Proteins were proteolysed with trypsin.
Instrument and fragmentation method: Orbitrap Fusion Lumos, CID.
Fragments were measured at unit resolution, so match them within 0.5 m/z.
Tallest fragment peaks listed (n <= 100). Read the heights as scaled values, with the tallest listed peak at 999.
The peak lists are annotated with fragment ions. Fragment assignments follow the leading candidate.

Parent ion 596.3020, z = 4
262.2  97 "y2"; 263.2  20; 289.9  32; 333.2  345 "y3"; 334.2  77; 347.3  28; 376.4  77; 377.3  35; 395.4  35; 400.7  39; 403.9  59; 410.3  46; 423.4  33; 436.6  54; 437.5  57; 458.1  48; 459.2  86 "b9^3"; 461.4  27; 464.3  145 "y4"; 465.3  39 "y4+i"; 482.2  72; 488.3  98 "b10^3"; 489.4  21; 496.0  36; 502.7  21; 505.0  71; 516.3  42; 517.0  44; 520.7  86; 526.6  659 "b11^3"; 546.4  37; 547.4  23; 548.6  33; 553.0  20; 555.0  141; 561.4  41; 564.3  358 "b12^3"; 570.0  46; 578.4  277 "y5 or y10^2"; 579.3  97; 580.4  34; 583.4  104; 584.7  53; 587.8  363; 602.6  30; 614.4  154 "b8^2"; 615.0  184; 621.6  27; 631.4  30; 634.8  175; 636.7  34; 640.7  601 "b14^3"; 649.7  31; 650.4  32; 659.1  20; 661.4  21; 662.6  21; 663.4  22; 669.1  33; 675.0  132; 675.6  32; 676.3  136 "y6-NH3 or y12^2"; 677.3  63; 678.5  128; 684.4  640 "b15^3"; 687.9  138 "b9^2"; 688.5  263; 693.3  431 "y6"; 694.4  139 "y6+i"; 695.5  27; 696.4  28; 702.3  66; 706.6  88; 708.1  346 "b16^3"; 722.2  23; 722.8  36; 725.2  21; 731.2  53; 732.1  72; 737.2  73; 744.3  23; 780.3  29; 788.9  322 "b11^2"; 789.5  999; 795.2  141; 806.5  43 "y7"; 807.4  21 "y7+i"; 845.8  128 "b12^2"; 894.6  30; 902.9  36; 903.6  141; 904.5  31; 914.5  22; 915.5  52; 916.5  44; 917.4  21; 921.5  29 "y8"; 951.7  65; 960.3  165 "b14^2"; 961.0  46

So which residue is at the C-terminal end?
R, arginine.

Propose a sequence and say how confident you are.
* [TMT6plex]-LDHLHWPVFSDLDNMASR | 99%

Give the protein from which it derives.
Eukaryotic elongation factor 2 kinase (EEF2K, O00418), residues 407 to 424.

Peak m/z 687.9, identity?
The annotation at m/z 687.9 is b9^2, which stands for the first 9 residues (LDHLHWPVF), charge 2+.

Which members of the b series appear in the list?
b8, b9, b10, b11, b12, b14, b15 and b16.